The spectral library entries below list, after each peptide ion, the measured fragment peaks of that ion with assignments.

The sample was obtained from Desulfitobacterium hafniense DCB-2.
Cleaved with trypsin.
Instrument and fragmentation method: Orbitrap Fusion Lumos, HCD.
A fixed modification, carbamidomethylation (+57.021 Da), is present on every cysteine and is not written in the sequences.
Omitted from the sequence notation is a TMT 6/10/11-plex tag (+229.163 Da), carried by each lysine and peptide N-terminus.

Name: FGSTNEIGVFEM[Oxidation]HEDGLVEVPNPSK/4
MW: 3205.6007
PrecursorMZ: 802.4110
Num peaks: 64
110.071 18 immonium H
120.081 6 immonium F
167.082 14
178.254 23
184.097 8
184.108 11 internal-PN-CO
212.103 31 internal-PN
230.171 35 intact tag
247.129 10
267.109 4 internal-HE
280.685 15 y3^2+
320.680 11
337.706 4 y4^2+
376.277 31 y1
377.240 5 b1
386.233 4 y5^2+
419.178 5
463.309 22 y2
518.270 4
524.774 4
529.227 4
533.779 13
542.351 5 y3-H2O
559.359 4
560.362 100 y3
569.298 33
604.835 4
618.832 24
622.342 5 b4
654.351 52
657.380 9 y4-NH3
674.406 13 y4
685.374 8
696.897 4
710.893 19
736.384 12 b5
738.391 9
746.411 24
771.458 44 y5
794.438 4
795.946 6
837.433 7 a6
865.428 35 b6
880.429 6
887.470 5
912.429 7 b14^2+
937.944 8
966.454 20
969.944 9 b15^2+
978.512 18 b7
998.454 17 b16^2+
1008.999 10
1022.997 8
1035.534 24 b8
1040.999 9
1054.996 13 b17^2+
1073.032 4
1106.607 6 a9
1134.601 21 b9
1253.675 5 a10
1281.670 11 b10
1410.713 16 b11
1493.748 9 b12-CH4SO
1557.751 4 b12
Match confidence: almost certain, 99%

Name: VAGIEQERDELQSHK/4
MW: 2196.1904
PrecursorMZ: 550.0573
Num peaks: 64
101.071 10 immonium Q
102.055 7 immonium E
110.072 42 immonium H
143.119 4
156.078 4
179.094 3
197.104 6 internal-SH-CO
225.100 7 internal-SH
230.172 54 intact tag
257.173 47 y2^2+
291.684 5 y3-H2O^2+
300.689 16 y3^2+
301.246 9 a1
329.241 15 b1
355.714 4 y4-H2O^2+
356.206 7 y4-NH3^2+
376.279 100 y1
386.263 3
400.279 11 b2
421.262 3 y5^2+
457.301 48 b3
513.339 42 y2
541.300 4
541.801 4
542.391 8 a4
545.557 10 parent-H2O^4+
545.804 15 parent-NH3^4+
546.056 14 parent-NH3^4+ isotope
556.821 4 b8^2+
565.828 3
570.386 28 b4
578.342 4
582.361 8 y3-H2O
600.371 42 y3
612.835 3 y8-NH3^2+
613.990 5
614.334 24 b9^2+
614.658 3
623.665 3 y14^3+
630.289 3
658.284 4
664.859 37
678.362 3
678.857 96 b10^2+
699.429 17 b5
711.405 6 y4-NH3
721.402 18
728.431 5 y4
735.399 41 b11^2+
743.913 14
749.900 3 y10^2+
785.431 13
799.429 33 b12^2+
805.912 3 y11-NH3^2+
814.422 7 y11^2+
820.435 6
827.489 4 b6
828.947 15
833.940 11 b13-H2O^2+
842.945 15 b13^2+
899.477 4 y13^2+
934.994 9 y14^2+
956.532 4 b7
1028.472 4
Match confidence: almost certain, 99%

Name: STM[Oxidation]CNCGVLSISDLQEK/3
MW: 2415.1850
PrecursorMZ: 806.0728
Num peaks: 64
133.043 11 immonium C(cam)
157.134 19
178.251 20
184.072 9
185.129 13
198.124 20
201.124 11 internal-LS
230.171 69 intact tag
274.142 15
275.082 14 internal-CN
283.147 18
291.661 11
316.151 14 internal-ISD
317.204 8 b1
352.169 15
365.675 9
374.680 22
376.277 84 y1
388.185 9
418.252 22 b2
420.185 25
422.697 8
446.183 10
454.695 65
460.695 10
474.694 12
483.206 37
487.310 10 y2-H2O
501.289 9 b3-CH4SO
505.320 80 y2
509.738 8
518.744 11
565.287 78 b3
615.369 10 y3-H2O
616.352 25 y3-NH3
633.379 68 y3
634.309 8
661.320 8 b4-CH4SO
725.319 26 b4
746.464 49 y4
747.368 10
775.363 28 b5-CH4SO
839.362 65 b5
844.385 13
861.490 33 y5
901.406 36
908.383 29
930.511 10 y6-H2O
948.378 14
948.523 92 y6
965.404 100
972.480 20
1000.475 25
1036.479 23
1061.607 33 y7
1064.473 66
1072.409 16
1113.559 15
1132.645 28
1171.477 18
1177.558 14
1184.596 12
1245.728 24
1248.594 15
Match confidence: almost certain, 99%